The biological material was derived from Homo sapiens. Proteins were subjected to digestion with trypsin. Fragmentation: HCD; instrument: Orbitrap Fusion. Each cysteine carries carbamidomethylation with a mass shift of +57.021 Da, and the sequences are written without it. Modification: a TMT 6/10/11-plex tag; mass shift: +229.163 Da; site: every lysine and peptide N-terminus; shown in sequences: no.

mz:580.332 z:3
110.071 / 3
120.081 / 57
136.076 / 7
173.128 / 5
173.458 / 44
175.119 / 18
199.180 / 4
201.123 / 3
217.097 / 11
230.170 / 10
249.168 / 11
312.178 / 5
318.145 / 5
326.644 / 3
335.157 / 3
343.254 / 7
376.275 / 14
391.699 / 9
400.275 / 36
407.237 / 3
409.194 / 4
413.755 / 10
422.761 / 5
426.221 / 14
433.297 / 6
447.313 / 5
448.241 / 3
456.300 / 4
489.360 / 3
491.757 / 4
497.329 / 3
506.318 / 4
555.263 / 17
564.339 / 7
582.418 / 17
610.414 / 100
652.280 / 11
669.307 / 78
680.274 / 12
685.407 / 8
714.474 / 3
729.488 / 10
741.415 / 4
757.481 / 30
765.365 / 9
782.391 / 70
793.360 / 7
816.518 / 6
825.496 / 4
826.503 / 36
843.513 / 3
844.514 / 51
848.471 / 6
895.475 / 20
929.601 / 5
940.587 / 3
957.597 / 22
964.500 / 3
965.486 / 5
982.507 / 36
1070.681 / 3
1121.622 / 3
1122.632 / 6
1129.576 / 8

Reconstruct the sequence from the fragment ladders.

The precursor at m/z 580.332, charge 3+, has a neutral mass of 1737.974 Da.

y ladder, starting at 19.018 for water plus a proton, read from the C-terminus:
y1 175.119: +156.101 = R
y2 312.178: +137.059 = H
y3 426.221: +114.043 = N
y4 555.263: +129.042 = E
y5 669.307: +114.044 = N
y6 782.391: +113.084 = L/I
y7 895.475: +113.084 = L/I
y8 982.507: +87.032 = S
y9 1129.576: +147.069 = F
MH+ - last y ion: 609.41 = a gap, not read here

b series, N-terminal end first, starting from the mass of a proton (1.007):
b1 343.254: +342.247 = L/I with the terminal +229.16
b2 400.275: +57.021 = G
b3 497.329: +97.054 = P
b4 610.414: +113.085 = L/I
b5 757.481: +147.067 = F
b6 844.514: +87.033 = S
b7 957.597: +113.083 = L/I
b8 1070.681: +113.084 = L/I

The peptide in the match is LGPLFSLLNENHR, at 1737.973 Da by calculation. The mass differences alone cannot distinguish L from I.

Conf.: 99%
Peak annotations: 175.119 is y1 | 312.178 is y2 | 426.221 is y3 | 555.263 is y4 | 669.307 is y5 | 335.157 is y5++ | 782.391 is y6 | 391.699 is y6++ | 895.475 is y7 | 448.241 is y7++ | 982.507 is y8 | 491.757 is y8++ | 1129.576 is y9 | 343.254 is b1 | 400.275 is b2 | 497.329 is b3 | 610.414 is b4 | 757.481 is b5 | 844.514 is b6 | 957.597 is b7 | 1070.681 is b8 | 409.194 is y3-NH3 | 652.280 is y5-NH3 | 326.644 is y5-NH3++ | 765.365 is y6-NH3 | 964.500 is y8-H2O | 965.486 is y8-NH3 | 826.503 is b6-H2O | 582.418 is a4 | 729.488 is a5 | 816.518 is a6 | 929.601 is a7 | 173.128 is internal SL-CO | 201.123 is internal SL | 110.071 is H immonium | 120.081 is F immonium | 230.170 is whole tag